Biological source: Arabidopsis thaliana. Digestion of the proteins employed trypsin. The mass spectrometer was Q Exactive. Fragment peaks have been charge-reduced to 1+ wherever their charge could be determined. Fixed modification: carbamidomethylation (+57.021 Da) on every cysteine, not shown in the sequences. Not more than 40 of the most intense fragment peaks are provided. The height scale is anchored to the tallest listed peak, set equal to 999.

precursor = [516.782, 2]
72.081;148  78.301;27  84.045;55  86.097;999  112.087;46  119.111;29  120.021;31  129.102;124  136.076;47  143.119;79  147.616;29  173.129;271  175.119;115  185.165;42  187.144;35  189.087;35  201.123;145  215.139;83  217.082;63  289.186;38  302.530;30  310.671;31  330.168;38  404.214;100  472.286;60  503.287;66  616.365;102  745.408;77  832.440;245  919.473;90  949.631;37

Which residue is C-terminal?
Lysine [K].

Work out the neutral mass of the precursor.
M = (m/z − 1.00728) × 2 = 1031.549 Da.

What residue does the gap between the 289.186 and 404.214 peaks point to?
Gap: 115.028 | Match: aspartate (D) | Residue mass: 115.027

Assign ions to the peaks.
289.186 [y_3], 404.214 [y_4], 503.287 [y_5], 616.365 [y_6], 745.408 [y_7], 832.440 [y_8], 919.473 [y_9], 201.123 [b_2], 129.102 [y_1-H2O], 173.129 [a_2], 189.087 [SE-CO internal], 217.082 [SE internal], 330.168 [SEL internal], 72.081 [V immonium], 84.045 [E-H2O immonium], 86.097 [L/I immonium]

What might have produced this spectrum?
{"LSSELVDAAK": 0.99}

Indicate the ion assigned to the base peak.
You are looking at L/I immonium at m/z 86.097, which corresponds to the immonium ion of leucine or isoleucine.

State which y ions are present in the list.
y3, y4, y5, y6, y7, y8 and y9.